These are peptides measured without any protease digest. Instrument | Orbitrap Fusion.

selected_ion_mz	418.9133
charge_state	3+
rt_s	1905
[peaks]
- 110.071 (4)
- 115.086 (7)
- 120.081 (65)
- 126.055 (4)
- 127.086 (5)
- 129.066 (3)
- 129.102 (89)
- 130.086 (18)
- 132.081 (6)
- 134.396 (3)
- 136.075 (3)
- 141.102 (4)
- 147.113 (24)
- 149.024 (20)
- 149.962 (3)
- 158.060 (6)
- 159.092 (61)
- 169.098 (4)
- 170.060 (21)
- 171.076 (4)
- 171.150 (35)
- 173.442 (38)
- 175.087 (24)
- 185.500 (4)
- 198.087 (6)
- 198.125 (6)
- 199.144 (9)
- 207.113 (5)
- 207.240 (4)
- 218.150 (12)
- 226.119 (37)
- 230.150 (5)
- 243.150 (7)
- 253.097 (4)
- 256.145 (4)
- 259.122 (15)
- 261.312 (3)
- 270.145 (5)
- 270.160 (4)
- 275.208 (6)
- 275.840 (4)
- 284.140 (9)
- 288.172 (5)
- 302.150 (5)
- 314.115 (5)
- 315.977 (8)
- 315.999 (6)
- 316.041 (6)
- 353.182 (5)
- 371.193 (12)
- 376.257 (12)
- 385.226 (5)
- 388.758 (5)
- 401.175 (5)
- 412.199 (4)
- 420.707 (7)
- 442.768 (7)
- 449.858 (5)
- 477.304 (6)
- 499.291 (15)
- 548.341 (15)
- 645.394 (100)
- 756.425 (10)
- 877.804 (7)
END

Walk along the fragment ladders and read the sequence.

The precursor, m/z 418.9133 with charge state 3+, has neutral mass 1253.718 Da.

y ladder, starting at 19.018 for water plus a proton, read from the C-terminus:
y1 147.113: +128.095 = K
y2 275.208: +128.095 = K
y3 376.257: +101.049 = T
y4 477.304: +101.047 = T
y5 548.341: +71.037 = A
y6 645.394: +97.053 = P
Difference between MH+ and the last y ion: 609.33 = a gap of unknown composition

b ions: N-terminus first, starting mass one proton (1.007):
b2 199.144: +198.137 = a mass that would fit V + V
b3 385.226: +186.082 = W

From b 385.226, y 645.394 and the neutral mass: 225.11 = a gap that could be P + Q

That gives [198.137]W[225.11]PATTKK; these steps do not settle the rest.

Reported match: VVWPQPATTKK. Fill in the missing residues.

198.137 = VV (calculated 198.137)
225.11 = PQ (calculated 225.111)
Total: 1253.713 Da calculated, 1253.718 Da from the precursor.

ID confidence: confident
Peaks accounted for:
147.113 → y(1)
275.208 → y(2)
376.257 → y(3)
477.304 → y(4)
548.341 → y(5)
645.394 → y(6)
199.144 → b(2)
385.226 → b(3)
129.102 → y(1)-H2O
130.086 → y(1)-NH3
230.150 → y(4)-H2O++
756.425 → y(7)-NH3
171.150 → a(2)
270.145 → internal PAT
371.193 → internal PATT
412.199 → internal WPQ
499.291 → internal PATTK
159.092 → immonium W